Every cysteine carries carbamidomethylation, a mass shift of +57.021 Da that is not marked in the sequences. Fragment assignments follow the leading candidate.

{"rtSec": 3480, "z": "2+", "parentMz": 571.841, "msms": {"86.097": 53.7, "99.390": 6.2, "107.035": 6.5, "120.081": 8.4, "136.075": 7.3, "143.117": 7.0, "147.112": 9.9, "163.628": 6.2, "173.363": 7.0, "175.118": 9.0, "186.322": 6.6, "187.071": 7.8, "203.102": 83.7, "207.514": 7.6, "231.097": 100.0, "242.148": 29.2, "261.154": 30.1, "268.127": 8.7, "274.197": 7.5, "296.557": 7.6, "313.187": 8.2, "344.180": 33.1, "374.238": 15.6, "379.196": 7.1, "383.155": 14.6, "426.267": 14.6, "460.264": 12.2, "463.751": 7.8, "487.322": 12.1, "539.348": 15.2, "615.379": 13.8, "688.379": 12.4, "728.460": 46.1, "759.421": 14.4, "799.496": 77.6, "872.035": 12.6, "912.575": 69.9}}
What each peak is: 147.112: y1; 261.154: y2; 374.238: y3; 487.322: y4; 615.379: y5; 728.460: y6; 799.496: y7; 912.575: y8; 231.097: b2; 344.180: b3; 203.102: a2; 242.148: internal LQ; 313.187: internal ALQ; 426.267: internal LALQ; 86.097: imm(L/I)
Sequences that fit:
  TELALQLINK (secure, 99%)
Modified residues: none; Molecular formula: C51H91N13O16; Theoretical neutral mass: 1141.6707 Da; Bond coverage: 8 of 9; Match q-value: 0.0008; Order not shown by the fragments: T1-E2

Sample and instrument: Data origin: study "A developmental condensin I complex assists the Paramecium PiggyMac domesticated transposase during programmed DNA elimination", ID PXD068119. Source species: Paramecium tetraurelia. Proteins were proteolysed with trypsin. Instrument = timsTOF Pro 2.